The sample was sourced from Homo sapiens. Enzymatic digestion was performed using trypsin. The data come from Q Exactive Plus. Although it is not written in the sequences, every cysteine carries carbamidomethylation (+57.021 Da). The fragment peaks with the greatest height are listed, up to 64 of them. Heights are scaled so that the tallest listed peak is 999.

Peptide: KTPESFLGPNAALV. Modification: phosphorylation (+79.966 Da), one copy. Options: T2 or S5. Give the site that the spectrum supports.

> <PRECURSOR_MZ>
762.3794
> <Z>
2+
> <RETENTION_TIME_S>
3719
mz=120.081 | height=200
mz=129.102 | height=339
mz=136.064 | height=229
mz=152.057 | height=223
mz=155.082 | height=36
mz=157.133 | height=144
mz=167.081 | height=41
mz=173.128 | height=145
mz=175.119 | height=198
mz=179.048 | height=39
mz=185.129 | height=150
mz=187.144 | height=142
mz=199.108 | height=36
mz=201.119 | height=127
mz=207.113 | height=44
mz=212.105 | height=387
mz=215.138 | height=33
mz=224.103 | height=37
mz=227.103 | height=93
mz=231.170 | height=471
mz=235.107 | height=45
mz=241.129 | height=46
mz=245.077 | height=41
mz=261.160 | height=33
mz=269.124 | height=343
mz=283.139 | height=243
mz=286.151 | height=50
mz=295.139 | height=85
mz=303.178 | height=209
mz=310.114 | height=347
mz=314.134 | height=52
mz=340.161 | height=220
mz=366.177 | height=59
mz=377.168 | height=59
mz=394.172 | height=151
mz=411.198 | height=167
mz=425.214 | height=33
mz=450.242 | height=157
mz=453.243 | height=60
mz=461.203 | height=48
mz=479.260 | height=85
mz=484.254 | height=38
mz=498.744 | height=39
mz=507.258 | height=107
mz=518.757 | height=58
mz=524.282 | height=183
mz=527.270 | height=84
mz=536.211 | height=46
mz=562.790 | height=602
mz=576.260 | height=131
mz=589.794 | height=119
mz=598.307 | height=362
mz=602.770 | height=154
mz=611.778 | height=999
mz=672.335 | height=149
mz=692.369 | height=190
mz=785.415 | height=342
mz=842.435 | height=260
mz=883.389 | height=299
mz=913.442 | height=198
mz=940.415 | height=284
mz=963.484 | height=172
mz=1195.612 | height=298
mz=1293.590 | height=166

Checked against b2 at 310.114 and b4 at 536.211: T2 fits, no fit for S5. Modified at T2: KT(+79.97)PESFLGPNAALV.

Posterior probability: 95%
Marked peaks:
231.170 y2
310.114 b2
536.211 b4
883.389 b7
940.415 b8
576.260 b10(2+)
611.778 b11(2+)
1293.590 b12
672.335 b6-98
785.415 b7-98
842.435 b8-98
527.270 b10-98(2+)
562.790 b11-98(2+)
602.770 b11-18(2+)
1195.612 b12-98
598.307 b12-98(2+)
155.082 internal GP
157.133 internal AL-28
185.129 internal AL
199.108 internal PE-28
207.113 internal SF-28
212.105 internal PN
227.103 internal PE
235.107 internal SF
261.160 internal FL
269.124 internal GPN
283.139 internal PNA
314.134 internal PES
340.161 internal GPNA
461.203 internal PESF
120.081 F immonium